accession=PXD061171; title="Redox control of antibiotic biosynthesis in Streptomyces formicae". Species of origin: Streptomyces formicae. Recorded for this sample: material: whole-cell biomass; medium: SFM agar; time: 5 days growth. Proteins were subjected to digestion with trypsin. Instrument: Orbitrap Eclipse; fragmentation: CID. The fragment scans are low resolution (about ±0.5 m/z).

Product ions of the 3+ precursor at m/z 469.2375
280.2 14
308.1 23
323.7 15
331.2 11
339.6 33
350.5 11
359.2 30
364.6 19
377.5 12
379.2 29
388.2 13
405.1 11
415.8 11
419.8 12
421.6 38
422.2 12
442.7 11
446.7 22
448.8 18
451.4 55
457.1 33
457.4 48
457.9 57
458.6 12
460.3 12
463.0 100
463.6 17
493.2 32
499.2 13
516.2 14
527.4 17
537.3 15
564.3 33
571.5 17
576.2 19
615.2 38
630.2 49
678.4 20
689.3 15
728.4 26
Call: [Acetyl]-M[Oxidation]TTTALPGTDALR
Probability: 0.85
Modifications: acetylation on the N-terminus and oxidation on M1
Error: -0.9 ppm
Explained intensity: 21%
Cleavages seen: 4 of 12
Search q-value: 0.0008
Source protein: aldehyde dehydrogenase (NAD(+)) (J4032_20990, A0ABY3WUZ4)
Species: Streptomyces formicae
Measured neutral mass: 1404.691 Da
Assigned peaks:
359.2 → y3
421.6 → y8^2
457.4 → y9^2
493.2 → b4
564.3 → b5
339.6 → b6^2